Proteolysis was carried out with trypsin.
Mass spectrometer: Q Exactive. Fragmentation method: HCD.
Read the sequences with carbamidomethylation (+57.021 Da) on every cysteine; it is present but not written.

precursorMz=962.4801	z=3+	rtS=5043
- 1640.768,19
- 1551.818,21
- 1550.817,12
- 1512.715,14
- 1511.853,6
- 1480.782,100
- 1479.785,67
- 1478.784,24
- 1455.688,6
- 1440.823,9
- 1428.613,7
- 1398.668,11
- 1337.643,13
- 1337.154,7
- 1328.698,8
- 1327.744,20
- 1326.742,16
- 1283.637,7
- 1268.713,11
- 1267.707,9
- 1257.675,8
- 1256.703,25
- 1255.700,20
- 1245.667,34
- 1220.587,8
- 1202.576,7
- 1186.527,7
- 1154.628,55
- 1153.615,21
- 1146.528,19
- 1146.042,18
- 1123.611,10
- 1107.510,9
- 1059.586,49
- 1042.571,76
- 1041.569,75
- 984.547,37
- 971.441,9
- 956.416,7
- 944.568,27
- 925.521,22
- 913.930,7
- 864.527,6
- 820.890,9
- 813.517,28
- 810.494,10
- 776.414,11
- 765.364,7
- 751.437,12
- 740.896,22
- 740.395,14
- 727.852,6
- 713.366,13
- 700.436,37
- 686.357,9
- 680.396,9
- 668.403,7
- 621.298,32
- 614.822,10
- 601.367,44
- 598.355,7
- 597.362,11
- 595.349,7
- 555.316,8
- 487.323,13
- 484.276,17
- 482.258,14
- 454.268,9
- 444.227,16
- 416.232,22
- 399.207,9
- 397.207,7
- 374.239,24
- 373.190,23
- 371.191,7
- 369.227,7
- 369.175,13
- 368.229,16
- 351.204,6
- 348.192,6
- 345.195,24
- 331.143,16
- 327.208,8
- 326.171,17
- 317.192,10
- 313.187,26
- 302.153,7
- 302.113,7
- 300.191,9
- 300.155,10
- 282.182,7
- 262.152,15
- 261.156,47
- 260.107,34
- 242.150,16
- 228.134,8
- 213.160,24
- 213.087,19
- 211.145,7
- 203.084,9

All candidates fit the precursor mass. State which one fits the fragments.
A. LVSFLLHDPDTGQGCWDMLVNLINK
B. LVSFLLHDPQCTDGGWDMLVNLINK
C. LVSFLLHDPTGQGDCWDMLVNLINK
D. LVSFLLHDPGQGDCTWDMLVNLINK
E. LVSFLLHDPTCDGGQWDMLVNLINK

The answer is E.

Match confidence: very high, 99%
Annotation:
213.16 → b2
261.16 → y2
282.18 → b3-H2O
300.19 → b3
348.19 → int(SFL)
374.24 → y3
487.32 → y4
601.37 → y5
614.82 → y10-NH3++
700.44 → y6
810.49 → b7
813.52 → y7
820.89 → b15++
913.93 → b16++
925.52 → b8
944.57 → y8
971.44 → b17++
1041.57 → y9-H2O
1042.57 → y9-NH3
1059.59 → y9
1123.61 → b10
1245.67 → y10
1283.64 → b11
1337.15 → y23++
1398.67 → b12
1455.69 → b13
1512.72 → b14
1640.77 → b15
Apparently also in the isolation window: AMGLAPDLPEDLYYLIK [z=2] - b2 203.08, b3 260.11, b4 373.19, b5 444.23, y9 1153.62, y12 1478.78